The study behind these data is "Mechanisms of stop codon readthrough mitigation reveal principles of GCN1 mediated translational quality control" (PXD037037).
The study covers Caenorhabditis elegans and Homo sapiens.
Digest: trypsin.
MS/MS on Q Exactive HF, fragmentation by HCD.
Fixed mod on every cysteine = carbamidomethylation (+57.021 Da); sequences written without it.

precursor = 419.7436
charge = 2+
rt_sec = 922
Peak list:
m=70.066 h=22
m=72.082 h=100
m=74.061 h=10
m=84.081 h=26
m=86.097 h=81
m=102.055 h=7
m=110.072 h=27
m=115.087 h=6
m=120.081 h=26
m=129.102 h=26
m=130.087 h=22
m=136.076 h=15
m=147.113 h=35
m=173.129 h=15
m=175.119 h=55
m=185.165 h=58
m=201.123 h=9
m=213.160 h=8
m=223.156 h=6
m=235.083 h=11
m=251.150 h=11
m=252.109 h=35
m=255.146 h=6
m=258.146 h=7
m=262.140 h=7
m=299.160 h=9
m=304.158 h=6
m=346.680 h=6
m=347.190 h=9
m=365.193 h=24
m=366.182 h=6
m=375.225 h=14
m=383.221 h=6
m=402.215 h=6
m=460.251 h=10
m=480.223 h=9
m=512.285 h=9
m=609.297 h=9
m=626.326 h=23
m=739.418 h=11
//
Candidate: VINHLDK (0.99)
Mass error: +2.1 ppm
Share of listed intensity explained: 69%
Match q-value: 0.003
Species: Caenorhabditis elegans
Precursor neutral mass: 837.473 Da
Order taken from the database: none
Explained peaks: 72.08 immonium V | 84.08 immonium K-NH3 | 86.10 immonium L/I | 110.07 immonium H | 129.10 y1-H2O | 130.09 y1-NH3 | 147.11 y1 | 185.17 a2 | 213.16 b2 | 223.16 int HL-CO | 251.15 int HL | 252.11 int NH | 262.14 y2 | 365.19 int INH | 375.23 y3 | 480.22 int NHLD | 512.29 y4 | 609.30 y5-NH3 | 626.33 y5 | 739.42 y6